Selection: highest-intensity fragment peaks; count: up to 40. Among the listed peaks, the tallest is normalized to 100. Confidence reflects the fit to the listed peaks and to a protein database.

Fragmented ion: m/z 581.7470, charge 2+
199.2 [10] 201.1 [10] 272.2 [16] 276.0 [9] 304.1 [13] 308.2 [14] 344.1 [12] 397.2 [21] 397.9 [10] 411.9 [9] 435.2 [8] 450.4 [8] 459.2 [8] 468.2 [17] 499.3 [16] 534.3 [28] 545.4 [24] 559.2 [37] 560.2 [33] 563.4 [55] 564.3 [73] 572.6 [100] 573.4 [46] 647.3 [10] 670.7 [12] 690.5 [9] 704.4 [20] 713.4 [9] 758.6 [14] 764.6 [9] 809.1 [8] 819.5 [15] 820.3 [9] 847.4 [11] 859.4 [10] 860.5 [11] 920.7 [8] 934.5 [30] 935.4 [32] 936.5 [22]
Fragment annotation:
* 201.1 = a2
* 304.1 = y2
* 344.1 = b3
* 459.2 = b4
* 499.3 = b5-NH3
* 534.3 = y4
* 572.6 = prec-H2O(2+)
* 647.3 = y5
* 704.4 = y6
* 819.5 = y7
* 820.3 = y7 iso1
* 859.4 = b8
* 934.5 = y8
Top candidate: N[Deamidated]LDDGIDDER
P(correct): 0.90
Other possibilities: nothing close
Chemical formula: C45H71N13O23

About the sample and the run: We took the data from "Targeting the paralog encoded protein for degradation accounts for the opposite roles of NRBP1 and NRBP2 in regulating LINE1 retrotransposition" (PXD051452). Species of origin: Homo sapiens. Sample details: strain: MCF-7; material: cells; extract: immunoprecipitate, in-gel trypsin digest. Protease for the digest: trypsin. Fragments were measured at unit resolution, so match them within 0.5 m/z.